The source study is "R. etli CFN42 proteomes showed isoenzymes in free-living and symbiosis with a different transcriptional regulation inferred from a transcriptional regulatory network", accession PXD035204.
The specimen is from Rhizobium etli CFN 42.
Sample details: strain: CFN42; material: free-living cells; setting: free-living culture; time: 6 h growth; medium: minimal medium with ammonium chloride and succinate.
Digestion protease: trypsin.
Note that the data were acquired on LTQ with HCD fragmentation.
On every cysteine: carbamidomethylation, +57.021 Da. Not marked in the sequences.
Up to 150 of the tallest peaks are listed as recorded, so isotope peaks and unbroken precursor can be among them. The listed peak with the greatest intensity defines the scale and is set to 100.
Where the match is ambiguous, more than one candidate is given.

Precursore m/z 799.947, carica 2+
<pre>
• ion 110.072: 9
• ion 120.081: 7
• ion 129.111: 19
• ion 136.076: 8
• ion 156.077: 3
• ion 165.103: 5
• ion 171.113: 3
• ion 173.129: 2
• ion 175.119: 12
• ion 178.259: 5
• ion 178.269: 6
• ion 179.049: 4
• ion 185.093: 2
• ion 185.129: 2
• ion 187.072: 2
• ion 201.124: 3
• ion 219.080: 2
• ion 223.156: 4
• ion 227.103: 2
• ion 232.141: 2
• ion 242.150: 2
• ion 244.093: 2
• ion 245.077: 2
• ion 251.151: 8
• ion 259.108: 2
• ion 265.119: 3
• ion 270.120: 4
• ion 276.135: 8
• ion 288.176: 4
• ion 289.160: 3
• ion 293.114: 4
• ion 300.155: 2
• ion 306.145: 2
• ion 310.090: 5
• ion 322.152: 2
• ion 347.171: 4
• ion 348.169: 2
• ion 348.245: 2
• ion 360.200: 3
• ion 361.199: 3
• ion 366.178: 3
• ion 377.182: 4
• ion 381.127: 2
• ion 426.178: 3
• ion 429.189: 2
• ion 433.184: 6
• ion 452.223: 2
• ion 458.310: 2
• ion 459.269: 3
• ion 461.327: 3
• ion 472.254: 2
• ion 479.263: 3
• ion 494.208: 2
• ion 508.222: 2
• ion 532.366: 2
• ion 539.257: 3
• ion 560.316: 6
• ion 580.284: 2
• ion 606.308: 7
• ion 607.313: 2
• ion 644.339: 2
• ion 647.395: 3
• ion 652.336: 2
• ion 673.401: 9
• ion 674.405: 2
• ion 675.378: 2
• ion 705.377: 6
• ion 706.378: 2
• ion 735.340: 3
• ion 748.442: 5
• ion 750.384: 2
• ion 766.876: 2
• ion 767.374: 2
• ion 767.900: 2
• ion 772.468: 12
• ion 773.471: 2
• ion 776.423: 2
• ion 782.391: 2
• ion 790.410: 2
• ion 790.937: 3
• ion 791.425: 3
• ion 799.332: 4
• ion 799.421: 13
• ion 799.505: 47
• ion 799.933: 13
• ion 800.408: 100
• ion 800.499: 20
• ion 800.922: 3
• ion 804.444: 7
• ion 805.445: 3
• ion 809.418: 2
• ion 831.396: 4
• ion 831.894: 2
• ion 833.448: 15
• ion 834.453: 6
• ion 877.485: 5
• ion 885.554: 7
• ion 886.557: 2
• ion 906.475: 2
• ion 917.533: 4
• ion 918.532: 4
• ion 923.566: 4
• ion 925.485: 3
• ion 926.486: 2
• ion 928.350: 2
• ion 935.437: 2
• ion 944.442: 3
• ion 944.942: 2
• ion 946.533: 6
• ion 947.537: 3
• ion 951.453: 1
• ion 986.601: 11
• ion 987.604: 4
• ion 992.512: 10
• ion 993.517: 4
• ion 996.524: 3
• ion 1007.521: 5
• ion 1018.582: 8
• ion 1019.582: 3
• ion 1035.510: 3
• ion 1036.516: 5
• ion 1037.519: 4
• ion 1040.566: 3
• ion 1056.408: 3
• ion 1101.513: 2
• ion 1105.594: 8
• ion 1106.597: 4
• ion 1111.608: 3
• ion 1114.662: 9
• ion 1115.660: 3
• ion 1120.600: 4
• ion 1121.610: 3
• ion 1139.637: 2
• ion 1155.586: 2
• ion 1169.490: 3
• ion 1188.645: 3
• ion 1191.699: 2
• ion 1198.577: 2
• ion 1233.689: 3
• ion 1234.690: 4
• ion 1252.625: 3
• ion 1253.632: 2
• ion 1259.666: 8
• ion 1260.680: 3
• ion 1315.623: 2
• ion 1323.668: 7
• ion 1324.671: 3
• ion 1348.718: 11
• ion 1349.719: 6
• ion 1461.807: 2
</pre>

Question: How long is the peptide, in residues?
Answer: 15 amino acid residues.

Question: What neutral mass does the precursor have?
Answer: 1597.879 Da, where the mass equals 2 times (m/z − 1.00728).

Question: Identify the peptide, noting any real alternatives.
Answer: LGEGQQTIVLTVQGR
Estimated probability: 99%
Could also be: none

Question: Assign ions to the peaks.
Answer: 175.12 is y1 | 232.14 is y2 | 360.20 is y3 | 459.27 is y4 | 560.32 is y5 | 673.40 is y6 | 772.47 is y7 | 885.55 is y8 | 986.60 is y9 | 1114.66 is y10 | 171.11 is b2 | 300.16 is b3 | 809.42 is b8-H2O | 790.94 is precursor-H2O^2 | 674.41 is y6 isotope | 773.47 is y7 isotope | 886.56 is y8 isotope | 987.60 is y9 isotope | 1115.66 is y10 isotope

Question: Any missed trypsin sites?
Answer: None were missed.

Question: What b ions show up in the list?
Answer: b2 and b3.

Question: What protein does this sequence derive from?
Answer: sn-glycerol-3-phosphate import ATP-binding protein UgpC 3 (ugpC3, Q2K1C8), residues 304 to 318.

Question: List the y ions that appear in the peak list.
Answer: y1, y2, y3, y4, y5, y6, y7, y8, y9 and y10.